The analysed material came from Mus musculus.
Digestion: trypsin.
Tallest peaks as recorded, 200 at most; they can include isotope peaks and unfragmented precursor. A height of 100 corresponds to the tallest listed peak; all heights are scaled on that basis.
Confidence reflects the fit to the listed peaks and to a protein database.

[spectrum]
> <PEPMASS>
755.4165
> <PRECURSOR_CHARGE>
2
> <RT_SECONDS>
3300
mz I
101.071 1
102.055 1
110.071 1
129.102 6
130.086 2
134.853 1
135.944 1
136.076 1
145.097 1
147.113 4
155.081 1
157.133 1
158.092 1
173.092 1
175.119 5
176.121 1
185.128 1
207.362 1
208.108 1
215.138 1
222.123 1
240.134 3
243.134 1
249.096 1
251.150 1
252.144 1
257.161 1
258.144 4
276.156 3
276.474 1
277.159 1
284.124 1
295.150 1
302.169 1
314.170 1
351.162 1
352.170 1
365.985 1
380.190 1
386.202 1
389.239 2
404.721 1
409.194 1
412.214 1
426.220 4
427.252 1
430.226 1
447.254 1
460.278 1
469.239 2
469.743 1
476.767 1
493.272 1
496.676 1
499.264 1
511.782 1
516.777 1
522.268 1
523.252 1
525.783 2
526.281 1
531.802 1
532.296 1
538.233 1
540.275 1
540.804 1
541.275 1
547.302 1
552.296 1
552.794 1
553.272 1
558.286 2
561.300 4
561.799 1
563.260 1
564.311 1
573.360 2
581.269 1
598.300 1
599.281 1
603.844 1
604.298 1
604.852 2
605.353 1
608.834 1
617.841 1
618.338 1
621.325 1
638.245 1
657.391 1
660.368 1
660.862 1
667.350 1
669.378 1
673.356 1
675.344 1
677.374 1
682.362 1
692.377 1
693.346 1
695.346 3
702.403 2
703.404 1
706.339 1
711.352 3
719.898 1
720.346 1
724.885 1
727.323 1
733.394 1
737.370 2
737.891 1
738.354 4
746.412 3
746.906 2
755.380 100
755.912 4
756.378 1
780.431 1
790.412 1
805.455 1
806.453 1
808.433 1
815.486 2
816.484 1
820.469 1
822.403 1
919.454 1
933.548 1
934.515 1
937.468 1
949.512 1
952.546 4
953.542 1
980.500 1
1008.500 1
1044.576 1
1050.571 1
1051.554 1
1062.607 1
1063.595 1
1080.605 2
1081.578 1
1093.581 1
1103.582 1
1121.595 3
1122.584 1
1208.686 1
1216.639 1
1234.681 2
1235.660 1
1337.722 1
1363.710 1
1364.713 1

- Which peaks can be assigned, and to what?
  y1 +K (147.113); y2 +E (276.156); y3 +L (389.239); y4 +A (460.278); y5 +L (573.360); y6 +E (702.403); y7 +I (815.486); y8 +H (952.546); y9 +Q (1080.605); y9++ (540.804); y10 +K (1208.686); y10++ (604.852); y11++ +E (669.378); y12++ +T (719.898); b2 +AT (173.092); b4 +EK (430.226); b5 +Q (558.286); b6 +H (695.346); b7 +I (808.433); b7++ (404.721); b8 +E (937.468); b8++ (469.239); b9 +L (1050.571); b9++ (525.783); b10 +A (1121.595); b10++ (561.300); b11 +L (1234.681); b11++ (617.841); b12 +E (1363.710); b12++ (682.362); y1-H2O (129.102); y1-NH3 (130.086); y2-H2O (258.144); y9-H2O (1062.607); y9-H2O++ (531.802); y9-NH3++ (532.296); y11-H2O++ (660.368); y11-NH3++ (660.862); b2-H2O (155.081); b3-H2O (284.124); b4-H2O (412.214); b5-H2O (540.275); b7-H2O (790.412); b8-H2O (919.454); b9-H2O++ (516.777); b10-H2O (1103.582); b10-H2O++ (552.296); b10-NH3++ (552.794); b11-H2O++ (608.834); b12-H2O++ (673.356); a2 (145.097); a6 (667.350); a7 (780.431); prec-H2O++ (746.412); internal LA-CO (157.133); internal LA (185.128); internal IE-CO (215.138); internal IE (243.134); internal HI (251.150); internal KQ (257.161); internal ELA (314.170); internal HIE (380.190); internal EKQ (386.202); internal IELA (427.252); imm Q (101.071); imm E (102.055); imm H (110.071); y2 13C (277.159); b8++ 13C (469.743); b9++ 13C (526.281); b5-H2O 13C (541.275); b10++ 13C (561.799); y10++ 13C (605.353); b11++ 13C (618.338); y6 13C (703.404); prec-H2O++ 13C (746.906); y7 13C (816.484); y8 13C (953.542); b12 13C (1364.713)

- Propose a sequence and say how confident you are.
  1. ATEKQHIELALEK, 99%

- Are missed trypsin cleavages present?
  It contains 1, located after K4.

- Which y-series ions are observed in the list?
  y1, y2, y3, y4, y5, y6, y7, y8, y9, y10, y11 and y12.